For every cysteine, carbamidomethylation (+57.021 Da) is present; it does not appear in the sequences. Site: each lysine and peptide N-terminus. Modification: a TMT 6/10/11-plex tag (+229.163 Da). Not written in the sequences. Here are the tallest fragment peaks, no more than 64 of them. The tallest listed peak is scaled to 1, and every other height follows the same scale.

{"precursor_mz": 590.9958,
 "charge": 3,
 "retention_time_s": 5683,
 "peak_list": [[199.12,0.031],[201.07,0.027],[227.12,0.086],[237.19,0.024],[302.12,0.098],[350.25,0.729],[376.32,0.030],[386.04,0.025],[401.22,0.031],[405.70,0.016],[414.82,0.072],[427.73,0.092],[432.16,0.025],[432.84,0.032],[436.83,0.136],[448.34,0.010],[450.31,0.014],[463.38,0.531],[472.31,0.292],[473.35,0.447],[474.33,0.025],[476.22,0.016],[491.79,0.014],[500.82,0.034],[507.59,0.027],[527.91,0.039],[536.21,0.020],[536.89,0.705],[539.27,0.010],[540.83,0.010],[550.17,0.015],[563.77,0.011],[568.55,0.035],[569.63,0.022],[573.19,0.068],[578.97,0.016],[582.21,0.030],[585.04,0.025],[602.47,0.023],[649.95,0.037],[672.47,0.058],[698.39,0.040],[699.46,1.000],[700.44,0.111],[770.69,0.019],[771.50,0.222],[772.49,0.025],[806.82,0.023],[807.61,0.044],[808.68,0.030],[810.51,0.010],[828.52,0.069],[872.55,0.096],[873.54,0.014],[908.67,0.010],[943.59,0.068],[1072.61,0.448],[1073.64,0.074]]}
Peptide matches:
- DMPVVTAEPEPK - 99%
Mods: only the fixed ones
Elemental formula: C73[13C]8H133N15[15N]2O24S
Monoisotopic mass: 1769.9639 Da
Mass error: +0.9 ppm
Matched intensity: 88%
Organism: Homo sapiens
Order not fixed by the main ion series: D1-V4
Fragment matches: y2++ = 237.19; y3++ = 302.12; y4++ = 350.25; y1+ = 376.32; y5++ = 414.82; b6-H2O++ = 427.73; b6++ = 436.83; b7-H2O++ = 463.38; b7++ = 472.31; y2+ = 473.35; y2+ isotope = 474.33; y7++ = 500.82; b8-H2O++ = 527.91; b8++ = 536.89; y3+ = 602.47; b10++ = 649.95; b4+ = 672.47; b11++ = 698.39; y4+ = 699.46; y4+ isotope = 700.44; b5+ = 771.50; b5+ isotope = 772.49; y5+ = 828.52; b6+ = 872.55; b6+ isotope = 873.54; b7+ = 943.59; b8+ = 1072.61; b8+ isotope = 1073.64

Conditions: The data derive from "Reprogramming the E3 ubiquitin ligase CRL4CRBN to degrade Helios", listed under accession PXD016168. Sample species: Homo sapiens. Protein cleavage by trypsin. The instrument in this experiment was Orbitrap Fusion Lumos; ions were fragmented by CID. Fragment tolerance: 0.5 m/z.